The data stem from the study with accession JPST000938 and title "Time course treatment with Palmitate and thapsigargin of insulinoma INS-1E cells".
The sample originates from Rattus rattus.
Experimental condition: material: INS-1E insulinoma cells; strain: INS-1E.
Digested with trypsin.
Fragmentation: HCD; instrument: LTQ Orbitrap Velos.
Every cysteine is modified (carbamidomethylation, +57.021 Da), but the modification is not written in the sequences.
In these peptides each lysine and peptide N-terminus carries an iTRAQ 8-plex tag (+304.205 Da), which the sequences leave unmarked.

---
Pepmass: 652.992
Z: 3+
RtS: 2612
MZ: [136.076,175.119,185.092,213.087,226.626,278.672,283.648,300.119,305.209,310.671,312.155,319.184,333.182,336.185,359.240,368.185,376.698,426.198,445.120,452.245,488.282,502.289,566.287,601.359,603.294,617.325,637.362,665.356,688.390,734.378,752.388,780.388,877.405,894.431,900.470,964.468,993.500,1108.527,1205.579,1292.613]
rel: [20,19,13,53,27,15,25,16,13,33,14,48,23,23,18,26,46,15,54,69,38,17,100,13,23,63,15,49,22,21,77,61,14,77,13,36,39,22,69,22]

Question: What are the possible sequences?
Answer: M[+15.9949]NVSPDVNYEELAR [confident]

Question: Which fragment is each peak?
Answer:
* 175.119 = y1
* 359.240 = y3
* 488.282 = y4
* 617.325 = y5
* 780.388 = y6
* 894.431 = y7
* 993.500 = y8
* 1108.527 = y9
* 1205.579 = y10
* 603.294 = y10(2+)
* 1292.613 = y11
* 452.245 = b1
* 566.287 = b2
* 665.356 = b3
* 752.388 = b4
* 964.468 = b6
* 877.405 = y7-NH3
* 502.289 = b2-CH4SO
* 601.359 = b3-CH4SO
* 688.390 = b4-CH4SO
* 734.378 = b4-H2O
* 900.470 = b6-CH4SO
* 637.362 = a3
* 185.092 = SP internal
* 213.087 = PD internal
* 300.119 = SPD internal
* 312.155 = PDV internal
* 426.198 = PDVN internal
* 136.076 = immonium Y
* 305.209 = tag ion

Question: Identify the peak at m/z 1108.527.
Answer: The peak at m/z 1108.527 belongs to y9, i.e. the last 9 residues (DVNYEELAR), charge 1+.